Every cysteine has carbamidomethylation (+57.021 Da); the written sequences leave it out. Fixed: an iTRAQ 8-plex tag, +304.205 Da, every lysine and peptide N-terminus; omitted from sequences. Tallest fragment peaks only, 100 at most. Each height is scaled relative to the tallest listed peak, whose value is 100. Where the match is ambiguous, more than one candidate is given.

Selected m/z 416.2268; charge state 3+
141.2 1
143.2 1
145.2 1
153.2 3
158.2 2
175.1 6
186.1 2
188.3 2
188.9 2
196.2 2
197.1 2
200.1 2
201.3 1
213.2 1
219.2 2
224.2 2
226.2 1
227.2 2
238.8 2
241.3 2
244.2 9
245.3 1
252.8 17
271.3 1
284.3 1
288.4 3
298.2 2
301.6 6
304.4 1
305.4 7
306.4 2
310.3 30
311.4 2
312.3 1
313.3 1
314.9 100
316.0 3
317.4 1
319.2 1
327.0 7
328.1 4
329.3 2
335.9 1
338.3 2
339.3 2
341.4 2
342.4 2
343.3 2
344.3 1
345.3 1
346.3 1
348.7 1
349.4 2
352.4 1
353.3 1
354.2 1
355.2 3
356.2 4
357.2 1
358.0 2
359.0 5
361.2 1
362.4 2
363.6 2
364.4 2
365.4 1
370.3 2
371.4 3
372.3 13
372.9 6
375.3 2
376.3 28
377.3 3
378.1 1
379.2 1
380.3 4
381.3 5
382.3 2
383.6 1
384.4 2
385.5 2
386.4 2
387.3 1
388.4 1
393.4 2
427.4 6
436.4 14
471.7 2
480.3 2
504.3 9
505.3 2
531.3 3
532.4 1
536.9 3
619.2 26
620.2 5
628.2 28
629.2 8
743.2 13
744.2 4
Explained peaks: {"y1": 175.1, "y4": 531.3, "y5": 628.2, "y5 2+": 314.9, "y6": 743.2, "y6 2+": 372.3, "y7 2+": 436.4, "b1": 376.3, "b2": 504.3, "b2 2+": 252.8, "b3": 619.2, "b3 2+": 310.3, "b1 13C": 377.3, "b2 13C": 505.3, "y4 13C": 532.4, "b3 13C": 620.2, "y5 13C": 629.2, "y6 13C": 744.2}
Top hit: AQDPDQLR (confidence 0.99)
Monoisotopic mass: 1245.6620 Da
Explained intensity: 63%
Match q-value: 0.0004
Precursor neutral mass: 1245.659 Da
Residues the ladder does not order: D5-L7

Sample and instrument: Organism(s): Rattus rattus. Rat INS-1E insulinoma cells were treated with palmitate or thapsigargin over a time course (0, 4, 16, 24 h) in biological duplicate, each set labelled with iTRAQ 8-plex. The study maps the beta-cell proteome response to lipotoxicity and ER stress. Recorded for this sample: material: INS-1E insulinoma cells; strain: INS-1E. Peptides were produced with trypsin as the protease. Mass spectrometer: LTQ Orbitrap Velos. Fragmentation method: CID. The fragment scans are low resolution (about ±0.5 m/z).